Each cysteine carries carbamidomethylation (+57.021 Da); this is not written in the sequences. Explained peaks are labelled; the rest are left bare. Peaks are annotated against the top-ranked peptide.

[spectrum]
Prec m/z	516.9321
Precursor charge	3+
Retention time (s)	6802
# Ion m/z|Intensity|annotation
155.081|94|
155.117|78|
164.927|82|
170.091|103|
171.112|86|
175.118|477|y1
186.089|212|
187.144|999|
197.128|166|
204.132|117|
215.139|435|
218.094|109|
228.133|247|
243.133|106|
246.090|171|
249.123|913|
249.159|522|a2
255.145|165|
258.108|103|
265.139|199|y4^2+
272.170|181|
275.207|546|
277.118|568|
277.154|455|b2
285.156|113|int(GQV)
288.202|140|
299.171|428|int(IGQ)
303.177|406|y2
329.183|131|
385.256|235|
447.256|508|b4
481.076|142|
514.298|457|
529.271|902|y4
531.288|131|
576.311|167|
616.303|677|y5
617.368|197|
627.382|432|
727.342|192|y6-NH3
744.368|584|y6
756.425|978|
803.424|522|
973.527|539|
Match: YLIGQVMQSPEQR, 99%
Modified residues: none
Calculated mass: 1547.7766 Da
Matched intensity: 36%
Backbone bonds with an ion: 7 of 12
Species: Pseudomonas aeruginosa
Order not fixed by the main ion series: Y1-L2, I3-G4, Q5-M7, P10-E11

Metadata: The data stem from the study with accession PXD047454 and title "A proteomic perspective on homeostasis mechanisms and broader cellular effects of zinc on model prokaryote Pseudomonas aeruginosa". Sample organism: Pseudomonas aeruginosa PAO1. Experimental condition: material: cells; medium: M9 minimal medium; time: 16 h (mid-log phase). Protease: trypsin. MS used: Q Exactive.